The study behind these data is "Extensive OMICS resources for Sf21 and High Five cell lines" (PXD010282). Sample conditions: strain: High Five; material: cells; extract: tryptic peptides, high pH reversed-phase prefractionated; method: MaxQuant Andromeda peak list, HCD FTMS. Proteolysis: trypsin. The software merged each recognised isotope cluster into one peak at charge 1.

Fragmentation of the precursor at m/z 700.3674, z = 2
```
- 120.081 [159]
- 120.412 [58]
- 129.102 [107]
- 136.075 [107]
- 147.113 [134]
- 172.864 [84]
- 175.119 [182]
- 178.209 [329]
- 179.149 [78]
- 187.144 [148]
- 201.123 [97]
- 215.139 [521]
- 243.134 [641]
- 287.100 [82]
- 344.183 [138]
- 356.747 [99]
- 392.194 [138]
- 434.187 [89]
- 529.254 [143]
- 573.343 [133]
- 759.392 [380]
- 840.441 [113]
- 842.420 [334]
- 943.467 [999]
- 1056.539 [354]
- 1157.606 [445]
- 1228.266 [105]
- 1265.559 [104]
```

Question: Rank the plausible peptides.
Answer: {"IETLTAELHNMK": "near certain"}

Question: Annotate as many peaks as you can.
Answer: y8 (943.47), b2 (243.13), a2 (215.14), y10 (1157.61), y9 (1056.54), y7 (842.42), y4 (529.25), y3 (392.19), b3 (344.18), y1 (147.11), y1-H2O (129.10)

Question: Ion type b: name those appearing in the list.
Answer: b2 and b3.

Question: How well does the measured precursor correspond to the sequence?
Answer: m/z calculated: 700.3661. Resulting error: +1.8 ppm.

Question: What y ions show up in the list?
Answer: y1, y3, y4, y7, y8, y9 and y10.

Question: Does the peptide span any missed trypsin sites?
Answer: None present.